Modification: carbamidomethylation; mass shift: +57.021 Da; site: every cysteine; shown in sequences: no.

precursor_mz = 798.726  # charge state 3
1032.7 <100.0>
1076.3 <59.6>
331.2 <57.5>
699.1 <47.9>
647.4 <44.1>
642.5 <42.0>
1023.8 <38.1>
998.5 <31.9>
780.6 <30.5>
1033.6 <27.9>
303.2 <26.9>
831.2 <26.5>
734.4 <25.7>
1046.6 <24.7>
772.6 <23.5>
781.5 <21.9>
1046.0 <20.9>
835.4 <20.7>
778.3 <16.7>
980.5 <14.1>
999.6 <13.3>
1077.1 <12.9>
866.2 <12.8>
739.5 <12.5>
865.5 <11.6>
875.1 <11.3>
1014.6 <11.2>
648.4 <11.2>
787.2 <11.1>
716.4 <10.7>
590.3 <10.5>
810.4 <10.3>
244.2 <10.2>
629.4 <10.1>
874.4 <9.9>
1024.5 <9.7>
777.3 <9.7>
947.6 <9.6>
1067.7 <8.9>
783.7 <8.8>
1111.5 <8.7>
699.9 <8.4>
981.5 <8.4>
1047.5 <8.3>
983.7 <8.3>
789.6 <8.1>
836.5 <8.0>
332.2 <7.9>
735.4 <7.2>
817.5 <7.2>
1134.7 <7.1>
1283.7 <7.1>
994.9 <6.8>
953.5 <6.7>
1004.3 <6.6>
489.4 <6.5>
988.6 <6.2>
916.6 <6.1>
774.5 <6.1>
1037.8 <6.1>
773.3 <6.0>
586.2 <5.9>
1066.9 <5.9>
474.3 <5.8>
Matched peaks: 244.2 is y2; 331.2 is y3; 489.4 is y5; 590.3 is y6; 629.4 is y7-H2O; 642.5 is b12 2+; 647.4 is y7; 699.1 is b13 2+; 716.4 is y8-H2O; 734.4 is y8; 735.4 is y8 isotope; 780.6 is b14 2+; 817.5 is y9-H2O; 831.2 is b15 2+; 835.4 is y9; 836.5 is y9 isotope; 865.5 is b16-H2O 2+; 874.4 is b16 2+; 953.5 is b18 2+; 980.5 is y10-H2O; 994.9 is b19-H2O 2+; 998.5 is y10; 999.6 is y10 isotope; 1004.3 is b19 2+; 1023.8 is b20-H2O 2+; 1032.7 is b20 2+; 1076.3 is b21 2+; 1111.5 is y11; 1283.7 is b12
Peptide call: MDQARPDDVAALIYTSGTTGSPK
Posterior probability: 0.99
Alternatives: none
PTMs: none
Elemental formula: C101H164N28O37S
Taxon: Cutibacterium granulosum
Observed mass: 2393.156 Da
Stretches of unproven order: M1-L12, P22-K23

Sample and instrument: Source species: Cutibacterium granulosum DSM 20700. Proteins were cut into peptides with trypsin. Fragmentation was carried out by CID, with Orbitrap Fusion Lumos as the instrument. The fragment scans are low resolution (about ±0.5 m/z).